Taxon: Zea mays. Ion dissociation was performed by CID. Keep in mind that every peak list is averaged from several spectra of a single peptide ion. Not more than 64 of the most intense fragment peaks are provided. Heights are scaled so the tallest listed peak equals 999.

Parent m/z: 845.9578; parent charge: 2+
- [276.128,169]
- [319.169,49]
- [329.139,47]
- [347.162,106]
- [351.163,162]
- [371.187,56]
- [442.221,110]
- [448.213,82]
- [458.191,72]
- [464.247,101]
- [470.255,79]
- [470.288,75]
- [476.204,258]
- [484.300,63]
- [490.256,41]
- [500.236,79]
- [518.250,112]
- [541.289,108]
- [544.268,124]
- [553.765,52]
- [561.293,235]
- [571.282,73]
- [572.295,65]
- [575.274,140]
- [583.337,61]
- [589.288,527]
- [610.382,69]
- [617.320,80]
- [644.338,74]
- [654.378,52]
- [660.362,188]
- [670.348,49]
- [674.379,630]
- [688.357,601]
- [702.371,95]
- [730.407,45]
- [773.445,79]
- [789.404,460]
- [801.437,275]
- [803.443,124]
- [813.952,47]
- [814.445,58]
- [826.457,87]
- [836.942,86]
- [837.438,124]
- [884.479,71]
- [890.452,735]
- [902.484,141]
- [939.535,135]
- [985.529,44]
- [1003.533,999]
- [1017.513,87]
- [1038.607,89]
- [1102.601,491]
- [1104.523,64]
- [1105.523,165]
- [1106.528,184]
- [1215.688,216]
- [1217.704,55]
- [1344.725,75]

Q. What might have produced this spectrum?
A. AFGAELVLTDPLLGM[Oxidation]K - 99%

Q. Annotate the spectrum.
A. 276.128 b3 | 319.169 a4 | 347.162 b4 | 351.163 y3 | 371.187 GAEL internal | 448.213 a5 | 464.247 y4 | 476.204 b5 | 561.293 a6 | 571.282 b6-H2O | 589.288 b6 | 610.382 y6-CH4SO | 660.362 a7 | 670.348 b7-H2O | 674.379 y6 | 688.357 b7 | 773.445 a8 | 789.404 y7 | 801.437 b8 | 813.952 precursor-CH4SO^2 | 814.445 precursor-CH4SO^2 13C | 826.457 y8-CH4SO | 836.942 precursor-H2O^2 | 837.438 precursor-NH3^2 | 884.479 b9-H2O | 890.452 y8 | 902.484 b9 | 939.535 y9-CH4SO | 985.529 y9-H2O | 1003.533 y9 | 1017.513 b10 | 1038.607 y10-CH4SO | 1102.601 y10 | 1215.688 y11 | 1344.725 y12

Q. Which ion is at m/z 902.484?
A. The ion observed at m/z 902.484 is b9. It represents the first 9 residues (AFGAELVLT), charge 1+.

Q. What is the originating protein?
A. Cysteine synthase (P80608), residues 114 to 129.